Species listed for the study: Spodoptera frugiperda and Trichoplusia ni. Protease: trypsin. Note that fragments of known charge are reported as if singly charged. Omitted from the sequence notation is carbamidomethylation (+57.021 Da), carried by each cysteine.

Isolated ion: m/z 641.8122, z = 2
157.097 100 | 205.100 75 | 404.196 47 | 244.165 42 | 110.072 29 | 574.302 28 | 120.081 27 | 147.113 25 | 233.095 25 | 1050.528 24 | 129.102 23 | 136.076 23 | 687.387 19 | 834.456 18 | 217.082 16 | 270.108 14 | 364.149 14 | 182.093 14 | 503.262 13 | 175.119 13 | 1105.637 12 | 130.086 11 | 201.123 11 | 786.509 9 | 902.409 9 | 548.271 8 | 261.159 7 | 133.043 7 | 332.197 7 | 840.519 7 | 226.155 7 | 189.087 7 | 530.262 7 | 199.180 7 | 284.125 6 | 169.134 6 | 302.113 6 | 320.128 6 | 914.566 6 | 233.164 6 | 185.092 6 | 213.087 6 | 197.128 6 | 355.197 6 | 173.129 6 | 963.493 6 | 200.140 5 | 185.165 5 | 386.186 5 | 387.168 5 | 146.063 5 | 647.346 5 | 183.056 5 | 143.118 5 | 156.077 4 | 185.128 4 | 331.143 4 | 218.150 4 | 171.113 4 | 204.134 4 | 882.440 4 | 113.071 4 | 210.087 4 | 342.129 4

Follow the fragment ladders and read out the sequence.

For precursor m/z 641.8122 and charge 2+: neutral mass 1281.610 Da.

Series: y; read from: C-terminus; start: water plus a proton (19.018):
y1 147.113: +128.095 = K
y2 244.165: +97.052 = P
y3 404.196: +160.031 = C(+57.02)
y4 503.262: +99.066 = V
y5 574.302: +71.040 = A
y6 687.387: +113.085 = L/I
y7 834.456: +147.069 = F
y8 963.493: +129.037 = E
y9 1050.528: +87.035 = S
From: last y ion; to: whole peptide (MH+); difference: 232.09 = tentatively M + T, order unknown

Start at 1.007 (a proton) and follow the b series from the N-terminus:
b2 233.095: +232.088 = tentatively M + T, order unknown
b3 320.128: +87.033 = S

What the steps support is {232.088}SEFLAVCPK; they leave the rest open. I and L are not distinguished.

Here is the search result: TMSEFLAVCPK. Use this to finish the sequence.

TM accounts for the 232.088 gap (calc. 232.088).
Its calculated mass is 1281.610 Da, and the precursor gives 1281.610.

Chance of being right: 99%
Labelled peaks: 120.08 -> imm(F) | 129.10 -> y1-18 | 130.09 -> y1-17 | 133.04 -> imm(C(cam)) | 143.12 -> internal-AV-28 | 147.11 -> y1 | 171.11 -> internal-AV | 185.13 -> internal-LA | 189.09 -> internal-SE-28 | 205.10 -> a2 | 217.08 -> internal-SE | 226.16 -> y2-18 | 233.10 -> b2 | 233.16 -> internal-FL-28 | 244.17 -> y2 | 261.16 -> internal-FL | 320.13 -> b3 | 331.14 -> internal-AVC | 332.20 -> internal-FLA | 364.15 -> internal-SEF | 386.19 -> y3-18 | 387.17 -> y3-17 | 404.20 -> y3 | 503.26 -> y4 | 574.30 -> y5 | 687.39 -> y6 | 834.46 -> y7 | 963.49 -> y8 | 1050.53 -> y9